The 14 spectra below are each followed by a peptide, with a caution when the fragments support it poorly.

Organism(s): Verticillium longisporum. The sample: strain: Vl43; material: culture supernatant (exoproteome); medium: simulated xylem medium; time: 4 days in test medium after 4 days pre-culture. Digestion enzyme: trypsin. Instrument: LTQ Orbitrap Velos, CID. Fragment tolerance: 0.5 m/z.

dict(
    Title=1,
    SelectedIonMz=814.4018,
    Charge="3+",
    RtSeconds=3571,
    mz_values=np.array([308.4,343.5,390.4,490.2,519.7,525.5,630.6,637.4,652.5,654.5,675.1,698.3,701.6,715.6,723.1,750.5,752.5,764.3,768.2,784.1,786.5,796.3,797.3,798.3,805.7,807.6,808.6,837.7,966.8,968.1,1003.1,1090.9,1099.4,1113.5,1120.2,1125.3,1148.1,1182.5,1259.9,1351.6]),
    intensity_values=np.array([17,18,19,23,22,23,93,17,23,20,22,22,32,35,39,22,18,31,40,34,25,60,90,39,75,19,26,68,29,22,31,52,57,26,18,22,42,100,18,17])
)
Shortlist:
1. SDYAAFIEN[Deamidated]GIPSGGLFTGAEVPK: 85%
Monoisotopic mass: 2440.1798 Da; Precursor error: +1.5 ppm; Matched intensity: 52%; Bond coverage: 9 of 23
Ion assignments: b5-18 = 490.2; y13(2+) = 630.6; b6-18 = 637.4; b13-18(2+) = 675.1; y7 = 701.6; y15(2+) = 715.6; b7-18 = 750.5; b7 = 768.2; b16(2+) = 797.3; precursor-18(3+) = 808.6; y17(2+) = 837.7; y20(2+) = 1003.1; b22(2+) = 1099.4; y22(2+) = 1120.2; b23(2+) = 1148.1; b11 = 1182.5; y13 = 1259.9

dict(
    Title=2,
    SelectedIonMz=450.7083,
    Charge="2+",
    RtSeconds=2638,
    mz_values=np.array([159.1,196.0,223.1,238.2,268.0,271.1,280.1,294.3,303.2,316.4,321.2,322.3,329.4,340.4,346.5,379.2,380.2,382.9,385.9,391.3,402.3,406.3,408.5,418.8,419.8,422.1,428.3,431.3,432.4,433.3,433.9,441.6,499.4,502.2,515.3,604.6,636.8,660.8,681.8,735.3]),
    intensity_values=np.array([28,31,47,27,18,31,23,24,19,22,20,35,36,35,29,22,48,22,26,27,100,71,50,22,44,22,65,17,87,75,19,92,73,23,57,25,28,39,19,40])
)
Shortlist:
1. SDAQLYGF: 95%
Monoisotopic mass: 899.4025 Da; Precursor error: -0.5 ppm; Matched intensity: 27%; Bond coverage: 4 of 7
Ion assignments: y2 = 223.1; b4 = 402.3; precursor-18(2+) = 441.6; y4 = 499.4; b5 = 515.3; b7 = 735.3

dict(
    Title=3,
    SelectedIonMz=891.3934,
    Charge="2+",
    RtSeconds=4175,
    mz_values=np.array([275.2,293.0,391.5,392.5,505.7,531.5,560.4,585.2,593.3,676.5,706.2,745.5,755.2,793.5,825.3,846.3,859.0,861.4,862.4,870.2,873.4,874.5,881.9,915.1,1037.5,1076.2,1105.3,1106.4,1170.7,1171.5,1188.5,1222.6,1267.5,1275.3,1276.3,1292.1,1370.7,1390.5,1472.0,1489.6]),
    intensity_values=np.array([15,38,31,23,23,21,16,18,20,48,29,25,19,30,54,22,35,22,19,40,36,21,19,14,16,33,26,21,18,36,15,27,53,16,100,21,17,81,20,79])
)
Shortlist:
1. [Formyl]-VFWVGQDESLSNVC[Carbamidomethyl]N: 85%
Monoisotopic mass: 1780.7727 Da; Precursor error: -0.2 ppm; Matched intensity: 45%; Bond coverage: 9 of 14
Ion assignments: b2 = 275.2; y2 = 293.0; b4 = 560.4; y5 = 593.3; y6 = 706.2; b6 = 745.5; y7 = 793.5; y9 = 1037.5; b9 = 1076.2; b10-18 = 1171.5; y11 = 1222.6; b11 = 1276.3; b12 = 1390.5; b13 = 1489.6

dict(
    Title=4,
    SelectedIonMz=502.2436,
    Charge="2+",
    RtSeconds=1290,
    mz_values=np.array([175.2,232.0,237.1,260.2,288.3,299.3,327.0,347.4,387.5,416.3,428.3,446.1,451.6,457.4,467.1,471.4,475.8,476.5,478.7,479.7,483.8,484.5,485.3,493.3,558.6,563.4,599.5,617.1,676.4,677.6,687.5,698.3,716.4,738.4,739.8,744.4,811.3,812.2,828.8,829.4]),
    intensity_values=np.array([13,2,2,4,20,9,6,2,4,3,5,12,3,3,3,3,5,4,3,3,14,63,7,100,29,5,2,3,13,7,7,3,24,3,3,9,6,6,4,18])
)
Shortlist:
1. [Formyl]-SGSGEGNVLR: 90%
Monoisotopic mass: 1002.4730 Da; Precursor error: -0.4 ppm; Matched intensity: 59%; Bond coverage: 6 of 9
Ion assignments: y1 = 175.2; b3 = 260.2; y2 = 288.3; b4-18 = 299.3; y8(2+) = 416.3; b5-18 = 428.3; b5 = 446.1; precursor-18(2+) = 493.3; y5 = 558.6; y6 = 687.5; b8-18 = 698.3; b8 = 716.4; y7 = 744.4; b9 = 829.4

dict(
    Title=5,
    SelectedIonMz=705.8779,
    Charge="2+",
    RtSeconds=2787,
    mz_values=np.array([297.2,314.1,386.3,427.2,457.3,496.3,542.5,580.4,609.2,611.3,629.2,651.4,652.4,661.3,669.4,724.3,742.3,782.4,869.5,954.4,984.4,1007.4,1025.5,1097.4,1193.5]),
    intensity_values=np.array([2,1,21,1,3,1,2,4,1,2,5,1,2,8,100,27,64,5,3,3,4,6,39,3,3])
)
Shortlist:
1. TIVIDSLPDAPAQA: 99%
Monoisotopic mass: 1409.7402 Da; Precursor error: +0.7 ppm; Matched intensity: 94%; Bond coverage: 8 of 13
Ion assignments: b3 = 314.1; y4 = 386.3; b4 = 427.2; y5 = 457.3; b6-18 = 611.3; b6 = 629.2; y7-17 = 652.4; y7 = 669.4; b7-18 = 724.3; b7 = 742.3; y8 = 782.4; y9 = 869.5; b9 = 954.4; y10 = 984.4; b10-18 = 1007.4; b10 = 1025.5; y11 = 1097.4; b12 = 1193.5

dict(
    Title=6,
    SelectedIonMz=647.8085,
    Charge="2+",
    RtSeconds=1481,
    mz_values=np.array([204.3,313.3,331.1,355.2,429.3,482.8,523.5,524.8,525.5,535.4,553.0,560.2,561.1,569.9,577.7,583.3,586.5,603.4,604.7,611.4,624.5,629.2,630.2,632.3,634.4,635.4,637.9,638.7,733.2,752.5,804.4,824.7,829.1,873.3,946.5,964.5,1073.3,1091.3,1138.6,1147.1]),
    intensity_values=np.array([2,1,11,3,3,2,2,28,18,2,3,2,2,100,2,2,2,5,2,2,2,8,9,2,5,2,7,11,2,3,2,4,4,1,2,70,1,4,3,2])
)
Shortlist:
1. GVC[Propionamide]PDQTTFAGK: 90%
Monoisotopic mass: 1293.6023 Da; Precursor error: +0.1 ppm; Matched intensity: 66%; Bond coverage: 4 of 11
Ion assignments: b3 = 331.1; b5-18 = 525.5; y10(2+) = 569.9; precursor-18(2+) = 638.7; y7 = 752.5; y9-18 = 946.5; y9 = 964.5; b10 = 1091.3; y10 = 1138.6

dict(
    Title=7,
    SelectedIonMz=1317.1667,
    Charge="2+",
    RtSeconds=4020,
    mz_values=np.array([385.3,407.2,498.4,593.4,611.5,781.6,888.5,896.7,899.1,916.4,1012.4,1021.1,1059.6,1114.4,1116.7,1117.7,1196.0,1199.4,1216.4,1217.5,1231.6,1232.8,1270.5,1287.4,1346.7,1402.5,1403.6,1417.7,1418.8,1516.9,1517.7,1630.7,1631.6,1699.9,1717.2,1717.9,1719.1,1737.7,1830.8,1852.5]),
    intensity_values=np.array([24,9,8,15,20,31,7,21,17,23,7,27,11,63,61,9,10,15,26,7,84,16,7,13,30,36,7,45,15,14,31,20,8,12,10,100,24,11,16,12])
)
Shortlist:
1. NEYWPLISNVADN[Deamidated]GYDGLLIIPR: 99%
Monoisotopic mass: 2632.3173 Da; Precursor error: +0.6 ppm; Matched intensity: 93%; Bond coverage: 17 of 22
Ion assignments: y3 = 385.3; b3 = 407.2; y4 = 498.4; b4 or y5-18 = 593.4; y5 = 611.5; y7 = 781.6; a7 = 888.5; y8 = 896.7; b7 = 916.4; y19(2+) = 1021.1; y9 = 1059.6; y20(2+) = 1114.4; y10 = 1116.7; y21(2+) = 1196.0; b10-17 = 1199.4; b10 = 1216.4; b10 13C = 1217.5; y11 = 1231.6; y11 13C = 1232.8; b11-17 = 1270.5; y12 = 1346.7; b12 = 1402.5; b12 13C = 1403.6; y13 = 1417.7; y13 13C = 1418.8; y14 = 1516.9; b13 = 1517.7; y15 = 1630.7; y15 13C = 1631.6; y16-18 = 1699.9; y16 = 1717.9; y16 13C = 1719.1; b15 = 1737.7; y17 = 1830.8

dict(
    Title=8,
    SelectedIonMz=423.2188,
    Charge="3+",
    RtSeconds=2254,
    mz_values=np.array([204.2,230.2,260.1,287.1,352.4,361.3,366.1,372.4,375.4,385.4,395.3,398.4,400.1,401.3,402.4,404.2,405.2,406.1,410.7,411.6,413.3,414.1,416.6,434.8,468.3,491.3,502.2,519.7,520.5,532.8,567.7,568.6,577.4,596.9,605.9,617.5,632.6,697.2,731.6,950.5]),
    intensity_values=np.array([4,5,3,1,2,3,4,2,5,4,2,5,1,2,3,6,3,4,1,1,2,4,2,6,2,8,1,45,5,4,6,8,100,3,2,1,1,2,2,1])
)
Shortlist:
1. GGN[Deamidated]GIHVLWEGK: 95%
Monoisotopic mass: 1266.6357 Da; Precursor error: -0.9 ppm; Matched intensity: 73%; Bond coverage: 7 of 11
Ion assignments: y2 = 204.2; b3 = 230.2; b8(2+) = 375.4; y10(3+) = 385.4; y7(2+) = 434.8; y8(2+) = 491.3; y9(2+) or y4 = 519.7; b10(2+) = 532.8; y10-18(2+) = 568.6; y10(2+) = 577.4; y11-18(2+) = 596.9; y11(2+) = 605.9

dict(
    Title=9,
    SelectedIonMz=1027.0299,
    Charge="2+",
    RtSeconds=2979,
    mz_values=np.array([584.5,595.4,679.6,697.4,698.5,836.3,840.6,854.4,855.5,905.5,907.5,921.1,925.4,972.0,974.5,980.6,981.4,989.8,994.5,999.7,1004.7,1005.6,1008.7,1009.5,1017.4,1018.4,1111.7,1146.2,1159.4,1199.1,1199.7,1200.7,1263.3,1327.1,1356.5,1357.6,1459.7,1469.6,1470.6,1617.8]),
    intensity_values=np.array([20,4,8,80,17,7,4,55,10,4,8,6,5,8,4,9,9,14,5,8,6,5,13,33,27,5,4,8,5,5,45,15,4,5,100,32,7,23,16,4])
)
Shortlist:
1. LKNDILPLEYPYGTASTTG: 90%
Monoisotopic mass: 2052.0415 Da; Precursor error: +1.8 ppm; Matched intensity: 76%; Bond coverage: 8 of 18
Ion assignments: b5 = 584.5; b6 = 697.4; b6 13C = 698.5; y9-18 = 836.3; y9 = 854.4; y9 13C = 855.5; b8 = 907.5; b18-18(2+) = 980.6; b18(2+) = 989.8; y10 = 1017.4; y10 13C = 1018.4; b10 = 1199.7; b10 13C = 1200.7; y13 = 1356.5; y13 13C = 1357.6; b12 = 1459.7; y14 = 1469.6; y14 13C = 1470.6; b14 = 1617.8

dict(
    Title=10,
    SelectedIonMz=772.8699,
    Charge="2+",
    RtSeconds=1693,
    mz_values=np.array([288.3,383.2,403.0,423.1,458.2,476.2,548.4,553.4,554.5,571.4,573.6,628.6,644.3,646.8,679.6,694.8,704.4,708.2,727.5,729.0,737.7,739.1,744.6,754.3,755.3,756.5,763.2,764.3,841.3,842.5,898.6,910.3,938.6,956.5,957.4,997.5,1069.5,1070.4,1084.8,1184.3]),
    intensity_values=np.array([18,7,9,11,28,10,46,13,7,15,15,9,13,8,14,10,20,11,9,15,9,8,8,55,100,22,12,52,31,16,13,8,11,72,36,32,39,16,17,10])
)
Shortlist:
1. STTADLN[Deamidated]GHVSWQK: 99%
Monoisotopic mass: 1543.7267 Da; Precursor error: -0.9 ppm; Matched intensity: 51%; Bond coverage: 6 of 13
Ion assignments: b5-18 = 458.2; b5 = 476.2; y4 = 548.4; b6-18 = 571.4; y11(2+) = 628.6; b7 = 704.4; b8-17 = 744.6; precursor-18(2+) = 764.3; y7 = 841.3; b9 = 898.6; y8-18 = 938.6; y8 = 956.5; y8 13C = 957.4; b10 = 997.5; y9 = 1069.5; y9 13C = 1070.4

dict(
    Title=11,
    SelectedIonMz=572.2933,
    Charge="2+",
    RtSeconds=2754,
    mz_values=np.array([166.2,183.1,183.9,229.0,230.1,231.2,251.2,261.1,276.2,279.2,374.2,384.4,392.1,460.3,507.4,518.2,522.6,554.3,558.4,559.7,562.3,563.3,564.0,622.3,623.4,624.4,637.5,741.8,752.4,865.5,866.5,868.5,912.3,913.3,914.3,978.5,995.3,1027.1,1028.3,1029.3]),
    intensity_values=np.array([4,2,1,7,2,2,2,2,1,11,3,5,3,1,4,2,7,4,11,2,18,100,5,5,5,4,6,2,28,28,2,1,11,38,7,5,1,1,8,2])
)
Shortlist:
1. [Formyl]-HLIDDFVTR: 85%
Monoisotopic mass: 1142.5720 Da; Precursor error: +0.0 ppm; Matched intensity: 59%; Bond coverage: 6 of 8
Ion assignments: b1 = 166.2; a2 = 251.2; b2 = 279.2; b3-18 = 374.2; b3 = 392.1; b4 = 507.4; y4 = 522.6; precursor-18(2+) = 563.3; b5 = 622.3; y5 = 637.5; y6 = 752.4; y7 = 865.5; y7 13C = 866.5; b7 = 868.5; y8 = 978.5

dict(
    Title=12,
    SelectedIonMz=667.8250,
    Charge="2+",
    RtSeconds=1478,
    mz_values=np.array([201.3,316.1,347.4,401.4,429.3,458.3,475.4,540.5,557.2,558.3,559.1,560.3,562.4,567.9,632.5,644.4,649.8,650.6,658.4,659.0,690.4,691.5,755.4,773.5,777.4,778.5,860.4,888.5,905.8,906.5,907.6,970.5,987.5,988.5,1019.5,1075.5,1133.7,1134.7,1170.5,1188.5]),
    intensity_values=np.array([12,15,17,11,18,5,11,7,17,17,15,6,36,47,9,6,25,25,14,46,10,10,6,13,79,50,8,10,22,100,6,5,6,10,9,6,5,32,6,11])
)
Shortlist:
1. AEDLQ[Deamidated]SQSQSLK: 60%
2. AEDLQSQ[Deamidated]SQSLK: 35%
The doubt is over which residue is modified.
Ion assignments for the leading candidate: b2 = 201.3; b3 = 316.1; y3 = 347.4; a4 = 401.4; b4 = 429.3; y4-17 = 458.3; y4 = 475.4; b5-18 = 540.5; b5 = 558.3; y5 = 562.4; y10(2+) = 567.9; y11(2+) = 632.5; precursor-18(2+) = 659.0; y6 = 690.4; b7-18 = 755.4; b7 = 773.5; y7 = 777.4; y7 13C = 778.5; b8 = 860.4; y8-18 = 888.5; y8 = 906.5; y8 13C = 907.6; b9-18 = 970.5; b9 = 988.5; y9 = 1019.5; b10 = 1075.5; y10 = 1134.7; b11-18 = 1170.5; b11 = 1188.5

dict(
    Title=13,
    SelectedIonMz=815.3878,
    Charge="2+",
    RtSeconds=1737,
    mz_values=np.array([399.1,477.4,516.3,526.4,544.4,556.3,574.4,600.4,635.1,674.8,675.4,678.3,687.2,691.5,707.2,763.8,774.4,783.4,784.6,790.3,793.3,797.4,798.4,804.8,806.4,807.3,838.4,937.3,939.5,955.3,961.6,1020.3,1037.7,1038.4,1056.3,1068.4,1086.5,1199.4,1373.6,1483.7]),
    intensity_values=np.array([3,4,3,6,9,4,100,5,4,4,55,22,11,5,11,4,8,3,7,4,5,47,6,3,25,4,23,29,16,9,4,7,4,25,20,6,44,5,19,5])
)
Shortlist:
1. IE[Methyl]SSIM[Oxidation]TYTPGGSEK: 90%
Monoisotopic mass: 1628.7604 Da; Precursor error: +0.4 ppm; Matched intensity: 79%; Bond coverage: 9 of 14
Ion assignments: y5 = 477.4; a5 = 516.3; b5-18 = 526.4; b5 = 544.4; y6-18 = 556.3; y6 = 574.4; y11(2+) = 600.4; y7 = 675.4; y13-18(2+) = 678.3; y13(2+) = 687.2; b6 = 691.5; b7-18 = 774.4; precursor-18(2+) = 806.4; y8 = 838.4; b8-18 = 937.3; y9 = 939.5; b8 = 955.3; b9-18 = 1038.4; b9 = 1056.3; y10-18 = 1068.4; y10 = 1086.5; y11 = 1199.4; y13 = 1373.6; b14 = 1483.7

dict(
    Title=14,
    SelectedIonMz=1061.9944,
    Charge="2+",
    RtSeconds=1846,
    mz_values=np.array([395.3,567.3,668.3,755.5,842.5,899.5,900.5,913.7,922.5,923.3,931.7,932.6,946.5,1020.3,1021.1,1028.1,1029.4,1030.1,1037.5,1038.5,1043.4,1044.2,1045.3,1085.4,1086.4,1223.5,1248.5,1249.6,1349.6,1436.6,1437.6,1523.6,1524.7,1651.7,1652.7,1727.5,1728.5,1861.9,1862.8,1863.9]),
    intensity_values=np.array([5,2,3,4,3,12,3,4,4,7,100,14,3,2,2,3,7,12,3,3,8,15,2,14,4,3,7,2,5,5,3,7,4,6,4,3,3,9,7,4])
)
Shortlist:
1. IM[Oxidation]PLGASSTYGEGSSTGN[Deamidated]GYR selected as M+1: 65%
Ion assignments: y3 = 395.3; y5 = 567.3; y8 = 842.5; y9 = 899.5; y9 13C = 900.5; y19-18(2+) = 922.5; y19(2+) = 931.7; b10 = 1037.5; y11 = 1085.4; y11 13C = 1086.4; b12 = 1223.5; y12 = 1248.5; y12 13C = 1249.6; y15 = 1523.6; y15 13C = 1524.7; y17 = 1651.7; y17 13C = 1652.7; y19 = 1861.9; y19 13C = 1862.8